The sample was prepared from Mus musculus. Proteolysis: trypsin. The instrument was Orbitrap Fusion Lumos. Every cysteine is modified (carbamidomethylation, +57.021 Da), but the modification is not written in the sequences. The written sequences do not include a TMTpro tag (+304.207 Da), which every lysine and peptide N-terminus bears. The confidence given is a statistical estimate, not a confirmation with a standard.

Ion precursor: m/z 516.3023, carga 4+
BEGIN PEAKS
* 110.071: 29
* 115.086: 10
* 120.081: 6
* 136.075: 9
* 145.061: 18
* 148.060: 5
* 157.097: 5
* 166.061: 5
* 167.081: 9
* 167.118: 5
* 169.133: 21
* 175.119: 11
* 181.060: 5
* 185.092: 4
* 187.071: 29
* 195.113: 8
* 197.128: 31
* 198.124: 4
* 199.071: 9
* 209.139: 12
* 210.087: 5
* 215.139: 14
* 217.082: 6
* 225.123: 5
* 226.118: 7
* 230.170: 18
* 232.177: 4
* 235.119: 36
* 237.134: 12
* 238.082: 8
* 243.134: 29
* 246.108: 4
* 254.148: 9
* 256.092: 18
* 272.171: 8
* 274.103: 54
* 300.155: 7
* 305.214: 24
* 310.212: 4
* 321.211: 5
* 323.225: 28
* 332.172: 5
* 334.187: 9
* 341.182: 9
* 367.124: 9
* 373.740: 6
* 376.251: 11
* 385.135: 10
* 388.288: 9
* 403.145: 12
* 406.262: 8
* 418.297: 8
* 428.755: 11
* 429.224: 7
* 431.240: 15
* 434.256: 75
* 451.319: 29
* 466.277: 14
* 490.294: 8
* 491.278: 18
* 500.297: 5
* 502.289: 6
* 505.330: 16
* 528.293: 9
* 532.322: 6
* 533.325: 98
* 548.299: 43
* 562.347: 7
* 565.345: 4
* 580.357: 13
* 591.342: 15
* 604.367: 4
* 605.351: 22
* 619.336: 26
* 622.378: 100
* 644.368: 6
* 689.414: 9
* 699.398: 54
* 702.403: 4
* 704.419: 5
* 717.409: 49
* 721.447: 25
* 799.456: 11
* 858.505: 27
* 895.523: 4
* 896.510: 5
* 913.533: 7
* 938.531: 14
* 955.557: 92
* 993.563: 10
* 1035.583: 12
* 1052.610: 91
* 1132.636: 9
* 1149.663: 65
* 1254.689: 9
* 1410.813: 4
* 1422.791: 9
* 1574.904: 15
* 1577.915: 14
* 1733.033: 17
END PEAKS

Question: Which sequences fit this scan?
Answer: EVPSPVPPPHVPPRPR, probability 99%

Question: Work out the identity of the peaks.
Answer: 175.119 [y1], 272.171 [y2], 622.378 [y5], 721.447 [y6], 858.505 [y7], 955.557 [y8], 1052.610 [y9], 1149.663 [y10], 434.256 [b1], 533.325 [b2], 717.409 [b4], 913.533 [b6], 605.351 [y5-NH3], 704.419 [y6-NH3], 938.531 [y8-NH3], 1035.583 [y9-NH3], 1132.636 [y10-NH3], 699.398 [b4-H2O], 895.523 [b6-H2O], 406.262 [a1], 505.330 [a2], 689.414 [a4], 157.097 [internal PS-CO], 167.081 [internal PS-H2O], 167.118 [internal PP-CO], 169.133 [internal VP-CO], 185.092 [internal PS], 195.113 [internal PP], 197.128 [internal VP], 209.139 [internal HV-CO], 235.119 [internal PH], 237.134 [internal HV], 332.172 [internal PPH], 334.187 [internal PHV], 429.224 [internal PPPH], 431.240 [internal PPHV], 528.293 [internal PPPHV], 110.071 [immonium H], 305.214 [intact tag]

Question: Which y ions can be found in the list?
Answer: y1, y2, y5, y6, y7, y8, y9 and y10.